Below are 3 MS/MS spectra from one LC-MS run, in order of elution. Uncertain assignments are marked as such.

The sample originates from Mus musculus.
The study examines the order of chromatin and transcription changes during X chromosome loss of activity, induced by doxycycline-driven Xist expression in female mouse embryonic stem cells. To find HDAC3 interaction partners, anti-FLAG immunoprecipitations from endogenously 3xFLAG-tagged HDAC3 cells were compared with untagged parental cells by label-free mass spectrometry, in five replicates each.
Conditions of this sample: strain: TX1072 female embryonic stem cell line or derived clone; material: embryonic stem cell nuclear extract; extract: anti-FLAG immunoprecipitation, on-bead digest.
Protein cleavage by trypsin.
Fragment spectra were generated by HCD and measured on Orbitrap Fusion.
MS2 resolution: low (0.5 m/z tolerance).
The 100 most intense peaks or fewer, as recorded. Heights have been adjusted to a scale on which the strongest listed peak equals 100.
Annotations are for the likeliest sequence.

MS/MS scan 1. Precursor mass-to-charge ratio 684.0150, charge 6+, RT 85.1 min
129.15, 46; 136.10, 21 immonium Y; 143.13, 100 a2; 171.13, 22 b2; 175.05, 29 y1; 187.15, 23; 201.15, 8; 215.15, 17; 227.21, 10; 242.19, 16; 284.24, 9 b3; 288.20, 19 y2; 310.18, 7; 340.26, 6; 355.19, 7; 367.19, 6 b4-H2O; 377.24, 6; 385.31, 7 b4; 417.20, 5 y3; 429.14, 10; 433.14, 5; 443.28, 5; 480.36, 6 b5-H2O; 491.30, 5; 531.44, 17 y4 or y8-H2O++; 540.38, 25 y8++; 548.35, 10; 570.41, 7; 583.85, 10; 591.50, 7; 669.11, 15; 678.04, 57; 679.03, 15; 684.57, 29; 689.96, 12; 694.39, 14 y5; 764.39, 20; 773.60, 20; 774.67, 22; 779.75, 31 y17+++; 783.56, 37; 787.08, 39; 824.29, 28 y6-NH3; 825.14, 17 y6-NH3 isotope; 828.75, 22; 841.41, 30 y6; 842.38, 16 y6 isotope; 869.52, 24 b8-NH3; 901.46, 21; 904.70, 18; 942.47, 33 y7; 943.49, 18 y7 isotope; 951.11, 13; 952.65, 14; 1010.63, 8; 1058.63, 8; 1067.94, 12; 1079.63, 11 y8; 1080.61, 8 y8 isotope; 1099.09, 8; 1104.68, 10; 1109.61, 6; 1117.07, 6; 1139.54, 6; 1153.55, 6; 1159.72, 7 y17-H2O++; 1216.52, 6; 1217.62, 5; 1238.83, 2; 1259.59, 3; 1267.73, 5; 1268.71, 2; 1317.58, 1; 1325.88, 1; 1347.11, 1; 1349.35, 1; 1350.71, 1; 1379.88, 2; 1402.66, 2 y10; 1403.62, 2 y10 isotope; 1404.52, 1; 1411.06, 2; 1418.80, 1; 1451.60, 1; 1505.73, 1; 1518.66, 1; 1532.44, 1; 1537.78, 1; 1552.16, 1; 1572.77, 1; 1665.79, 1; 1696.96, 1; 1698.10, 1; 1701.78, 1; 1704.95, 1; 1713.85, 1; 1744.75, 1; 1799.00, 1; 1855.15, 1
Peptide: GILTLKYPIEHGIITNWDDM(+15.99)EKIWHHTFYNELR, 0.30; or GILTLKYPIEH(+15.99)GIITNWDDMEKIWHHTFYNELR, 0.20; or GILTLKYPIEHGIITNW(+15.99)DDMEKIWHHTFYNELR, 0.20
The peaks do not settle the modification site.

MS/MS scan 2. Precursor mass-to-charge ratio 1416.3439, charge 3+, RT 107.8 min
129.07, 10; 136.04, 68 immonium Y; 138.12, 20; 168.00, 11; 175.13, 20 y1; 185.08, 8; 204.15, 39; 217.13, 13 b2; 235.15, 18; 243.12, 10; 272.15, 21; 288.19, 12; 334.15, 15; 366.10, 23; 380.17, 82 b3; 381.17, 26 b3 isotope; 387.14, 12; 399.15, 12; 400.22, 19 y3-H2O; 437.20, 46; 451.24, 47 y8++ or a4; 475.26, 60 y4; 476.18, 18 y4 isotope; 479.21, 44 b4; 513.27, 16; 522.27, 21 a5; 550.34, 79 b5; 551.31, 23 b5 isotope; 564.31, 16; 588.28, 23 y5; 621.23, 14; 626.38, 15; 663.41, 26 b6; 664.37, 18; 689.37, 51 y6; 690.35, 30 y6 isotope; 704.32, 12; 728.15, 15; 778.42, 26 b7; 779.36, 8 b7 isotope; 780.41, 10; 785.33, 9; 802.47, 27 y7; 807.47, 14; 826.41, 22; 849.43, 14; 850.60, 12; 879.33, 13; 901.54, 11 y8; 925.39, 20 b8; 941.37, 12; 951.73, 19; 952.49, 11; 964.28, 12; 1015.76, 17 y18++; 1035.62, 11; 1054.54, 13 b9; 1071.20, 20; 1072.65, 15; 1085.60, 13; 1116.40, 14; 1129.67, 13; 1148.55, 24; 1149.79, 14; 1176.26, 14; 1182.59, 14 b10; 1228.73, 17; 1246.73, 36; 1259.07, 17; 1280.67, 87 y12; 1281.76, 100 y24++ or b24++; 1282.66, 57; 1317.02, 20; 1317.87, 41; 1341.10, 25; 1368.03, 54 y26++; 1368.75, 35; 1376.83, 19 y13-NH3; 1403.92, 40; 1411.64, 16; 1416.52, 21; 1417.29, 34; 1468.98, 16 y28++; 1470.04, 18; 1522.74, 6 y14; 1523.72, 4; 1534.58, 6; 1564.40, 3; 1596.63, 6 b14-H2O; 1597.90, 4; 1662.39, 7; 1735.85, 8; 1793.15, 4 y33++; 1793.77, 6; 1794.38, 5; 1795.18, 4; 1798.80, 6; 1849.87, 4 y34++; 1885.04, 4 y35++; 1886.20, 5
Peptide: LCYVALDFEQEMATAASSSSLEKSYELPD(-18.01)GQVITIGNER, 0.70; or LCYVALDFEQEMATAASSSSLEKSYE(-18.01)LPDGQVITIGNER, 0.05
The peaks do not settle the modification site.

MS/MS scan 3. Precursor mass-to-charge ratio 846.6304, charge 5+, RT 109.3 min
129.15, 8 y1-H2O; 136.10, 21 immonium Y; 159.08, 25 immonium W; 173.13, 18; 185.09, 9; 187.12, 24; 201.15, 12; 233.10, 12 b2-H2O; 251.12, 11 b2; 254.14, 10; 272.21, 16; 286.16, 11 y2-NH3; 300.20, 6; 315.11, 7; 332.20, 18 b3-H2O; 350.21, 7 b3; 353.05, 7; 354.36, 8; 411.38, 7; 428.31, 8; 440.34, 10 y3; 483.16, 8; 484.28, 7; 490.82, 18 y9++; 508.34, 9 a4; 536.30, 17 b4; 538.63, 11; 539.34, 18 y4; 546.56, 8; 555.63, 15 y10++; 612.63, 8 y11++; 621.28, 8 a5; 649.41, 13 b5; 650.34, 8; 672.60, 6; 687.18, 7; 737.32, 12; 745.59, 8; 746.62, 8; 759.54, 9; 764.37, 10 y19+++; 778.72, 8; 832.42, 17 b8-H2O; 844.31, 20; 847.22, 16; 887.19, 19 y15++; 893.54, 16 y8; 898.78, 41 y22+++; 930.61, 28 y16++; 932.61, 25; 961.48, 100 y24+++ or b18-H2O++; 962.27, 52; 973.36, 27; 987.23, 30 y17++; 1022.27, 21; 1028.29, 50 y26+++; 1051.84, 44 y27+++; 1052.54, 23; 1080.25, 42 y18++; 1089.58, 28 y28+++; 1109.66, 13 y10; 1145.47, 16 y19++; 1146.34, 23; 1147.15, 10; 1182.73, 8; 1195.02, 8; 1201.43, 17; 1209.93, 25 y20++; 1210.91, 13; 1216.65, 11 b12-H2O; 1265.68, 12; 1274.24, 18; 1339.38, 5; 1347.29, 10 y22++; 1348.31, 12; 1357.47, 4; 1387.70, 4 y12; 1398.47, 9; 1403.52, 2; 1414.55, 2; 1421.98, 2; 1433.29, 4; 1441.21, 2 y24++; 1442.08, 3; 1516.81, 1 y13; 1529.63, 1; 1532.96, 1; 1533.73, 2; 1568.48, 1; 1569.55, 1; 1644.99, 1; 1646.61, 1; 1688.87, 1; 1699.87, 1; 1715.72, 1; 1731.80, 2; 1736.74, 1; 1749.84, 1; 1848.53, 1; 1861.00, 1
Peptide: YSVWIGGSILASLSTFQQMWISKQEYDESGPSIVHRK with an M+1 precursor, 0.85
Cleavages seen: 23 of 36; Order taken from the database: Y1-S2, G6-I9, S12-L13, S14-T15, F16-Q17, K23-Q24, G30-I33, H35-K37